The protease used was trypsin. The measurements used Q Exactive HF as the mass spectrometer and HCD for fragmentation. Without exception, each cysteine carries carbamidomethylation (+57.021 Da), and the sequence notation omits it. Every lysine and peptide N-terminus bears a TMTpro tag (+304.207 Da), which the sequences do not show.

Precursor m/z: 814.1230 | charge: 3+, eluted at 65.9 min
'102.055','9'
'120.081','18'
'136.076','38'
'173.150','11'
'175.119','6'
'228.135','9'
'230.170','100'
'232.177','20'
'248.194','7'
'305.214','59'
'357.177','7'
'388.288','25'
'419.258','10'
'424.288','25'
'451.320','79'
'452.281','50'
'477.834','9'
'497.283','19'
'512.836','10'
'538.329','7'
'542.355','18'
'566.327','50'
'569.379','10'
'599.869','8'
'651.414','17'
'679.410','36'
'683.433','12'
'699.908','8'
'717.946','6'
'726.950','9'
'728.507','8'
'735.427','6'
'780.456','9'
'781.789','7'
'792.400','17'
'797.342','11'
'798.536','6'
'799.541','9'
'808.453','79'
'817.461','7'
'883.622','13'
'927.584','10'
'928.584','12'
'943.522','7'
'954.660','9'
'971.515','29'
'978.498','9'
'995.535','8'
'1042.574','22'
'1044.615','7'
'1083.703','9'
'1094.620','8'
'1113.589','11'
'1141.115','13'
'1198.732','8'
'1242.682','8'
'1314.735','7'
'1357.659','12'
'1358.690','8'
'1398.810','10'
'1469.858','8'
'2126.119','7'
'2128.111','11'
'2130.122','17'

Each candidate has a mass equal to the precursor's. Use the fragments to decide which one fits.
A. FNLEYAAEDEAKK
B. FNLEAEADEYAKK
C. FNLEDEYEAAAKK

Candidate A: FNLEYAAEDEAKK. Matched b and y ions: 19 for A, 9 for B and 9 for C.

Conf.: confident, 99%
Interpreted peaks:
mz,ion
102.055,immonium E
120.081,immonium F
136.076,immonium Y
228.135,int(NL)
305.214,whole tag
357.177,int(NLE)
424.288,a1
451.320,y1
452.281,b1
477.834,y3^2
538.329,a2
542.355,y4^2
566.327,b2
599.869,y5^2
651.414,a3
679.410,b3
699.908,y7^2
735.427,y8^2
780.456,a4
808.453,b4
883.622,y2
943.522,a5
954.660,y3
971.515,b5
1083.703,y4
1113.589,b7
1198.732,y5
1357.659,b9
1398.810,y7
1469.858,y8